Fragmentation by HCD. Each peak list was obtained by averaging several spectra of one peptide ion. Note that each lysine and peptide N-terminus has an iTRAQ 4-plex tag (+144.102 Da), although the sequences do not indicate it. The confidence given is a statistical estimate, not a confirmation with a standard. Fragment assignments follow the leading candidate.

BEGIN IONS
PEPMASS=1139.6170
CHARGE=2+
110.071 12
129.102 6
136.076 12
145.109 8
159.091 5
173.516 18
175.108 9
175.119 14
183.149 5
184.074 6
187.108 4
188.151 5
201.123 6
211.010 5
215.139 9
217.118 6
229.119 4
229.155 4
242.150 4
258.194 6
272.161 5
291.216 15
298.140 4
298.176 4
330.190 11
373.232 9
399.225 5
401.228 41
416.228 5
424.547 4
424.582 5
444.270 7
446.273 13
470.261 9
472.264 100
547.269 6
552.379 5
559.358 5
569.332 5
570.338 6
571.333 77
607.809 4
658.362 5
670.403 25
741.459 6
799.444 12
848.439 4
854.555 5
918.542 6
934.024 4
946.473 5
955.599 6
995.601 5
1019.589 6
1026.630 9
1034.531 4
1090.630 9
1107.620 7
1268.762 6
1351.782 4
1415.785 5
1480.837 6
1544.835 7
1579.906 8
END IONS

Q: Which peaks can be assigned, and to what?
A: y1 175.12; y4 446.27; y5 559.36; y8 918.54; y9 1019.59; y10 1090.63; b2 330.19; b3 401.23; b4 472.26; b5 571.33; b6 670.40; b7 799.44; b8 946.47; y7-CH4SO 741.46; y8-CH4SO 854.56; y9-CH4SO 955.60; y10-CH4SO 1026.63; y12-CH4SO 1268.76; y13-CH4SO 1415.79; y14-CH4SO 1544.84; a1 188.15; a3 373.23; a4 444.27; precursor-CH4SO++ 1107.62; internal-VE-CO 201.12; internal-TL 215.14; internal-VE 229.12; internal-AAV 242.15; internal-IGT 272.16; internal-AVVE 399.23; tag ion 145.11

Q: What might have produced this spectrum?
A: ANAAVVEM[+15.9949]ELATLM[+15.9949]VIGTLR (99%)

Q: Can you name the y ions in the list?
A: y1, y4, y5, y8, y9 and y10.